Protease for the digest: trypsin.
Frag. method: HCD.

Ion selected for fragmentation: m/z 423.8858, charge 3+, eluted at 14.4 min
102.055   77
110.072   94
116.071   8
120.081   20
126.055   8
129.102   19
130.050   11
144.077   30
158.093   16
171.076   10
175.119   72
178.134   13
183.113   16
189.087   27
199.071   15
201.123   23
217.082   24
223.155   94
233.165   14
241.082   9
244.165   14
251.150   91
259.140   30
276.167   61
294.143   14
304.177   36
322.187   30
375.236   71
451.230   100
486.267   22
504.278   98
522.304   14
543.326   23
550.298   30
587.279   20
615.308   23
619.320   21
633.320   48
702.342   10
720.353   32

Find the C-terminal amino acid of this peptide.
The residue is arginine (R).

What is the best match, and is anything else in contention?
- HIAEVSQ[+0.9840]EVTR (99%)

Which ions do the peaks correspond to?
175.12 (y1); 276.17 (y2); 375.24 (y3); 504.28 (y4); 633.32 (y5); 720.35 (y6); 251.15 (b2); 322.19 (b3); 451.23 (b4); 550.30 (b5); 158.09 (y1-NH3); 259.14 (y2-NH3); 486.27 (y4-H2O); 615.31 (y5-H2O); 702.34 (y6-H2O); 304.18 (b3-H2O); 619.32 (b6-H2O); 223.16 (a2); 522.30 (a5); 183.11 (internal VT-H2O); 189.09 (internal SQ[+0.9840]-CO); 199.07 (internal SQ[+0.9840]-H2O); 201.12 (internal VT); 217.08 (internal SQ[+0.9840]); 102.06 (imm(E)); 110.07 (imm(H))

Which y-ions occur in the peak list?
y1, y2, y3, y4, y5 and y6.